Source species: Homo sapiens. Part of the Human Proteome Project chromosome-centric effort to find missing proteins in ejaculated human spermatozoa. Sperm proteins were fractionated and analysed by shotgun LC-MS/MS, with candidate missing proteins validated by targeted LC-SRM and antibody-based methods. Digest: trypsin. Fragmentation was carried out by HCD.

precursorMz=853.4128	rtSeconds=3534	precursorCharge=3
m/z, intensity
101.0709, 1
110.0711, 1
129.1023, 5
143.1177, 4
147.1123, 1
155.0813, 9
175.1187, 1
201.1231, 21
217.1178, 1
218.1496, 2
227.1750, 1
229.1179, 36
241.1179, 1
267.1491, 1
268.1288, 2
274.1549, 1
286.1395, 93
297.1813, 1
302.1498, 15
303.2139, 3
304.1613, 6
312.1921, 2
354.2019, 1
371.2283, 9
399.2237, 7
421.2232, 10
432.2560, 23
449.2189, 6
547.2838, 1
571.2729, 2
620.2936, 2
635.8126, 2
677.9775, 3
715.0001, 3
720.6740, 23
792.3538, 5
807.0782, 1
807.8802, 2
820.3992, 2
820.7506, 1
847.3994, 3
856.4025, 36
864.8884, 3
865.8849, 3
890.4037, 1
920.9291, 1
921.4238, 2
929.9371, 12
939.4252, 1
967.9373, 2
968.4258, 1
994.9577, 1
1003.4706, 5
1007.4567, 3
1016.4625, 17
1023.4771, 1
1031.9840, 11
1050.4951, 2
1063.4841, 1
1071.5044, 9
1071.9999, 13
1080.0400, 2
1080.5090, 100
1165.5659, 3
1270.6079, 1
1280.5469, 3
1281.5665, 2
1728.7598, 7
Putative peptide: DLGLPGFFPSQEHEATREDERK
Confidence: high, 99%
Close rivals: nothing close
Modifications: none
Precursor error: -1.2 ppm
Intensity explained: 78%
Cleavages seen: 13 of 21
From protein: Protein SPMIP9 (SPMIP9, Q96LM6)
Position in protein: 80-101
Species: Homo sapiens
Peaks accounted for: y(18)²⁺ (1080.5090), b(3) (286.1395), b(2) (229.1179), y(14)²⁺ (856.4025), y(3) (432.2560), a(2) (201.1231), int PGF (302.1498), y(18)-NH3²⁺ (1071.9999), y(15)²⁺ (929.9371), y(17)²⁺ (1031.9840), int PG (155.0813), a(4) (371.2283), y(18)-H2O²⁺ (1071.5044), b(4) (399.2237), int PGFF (449.2189), y(16)²⁺ (1003.4706), y(1)-H2O (129.1023), y(2) (303.2139), y(20)²⁺ (1165.5659), y(13)²⁺ (807.8802), b(3)-H2O (268.1288), y(15)-NH3²⁺ (921.4238), y(10)²⁺ (635.8126), y(4) (547.2838), Q immonium (101.0709), H immonium (110.0711), y(1) (147.1123), y(17)-NH3²⁺ (1023.4771), y(10) (1270.6079), y(16)-NH3²⁺ (994.9577), y(15)-H2O²⁺ (920.9291)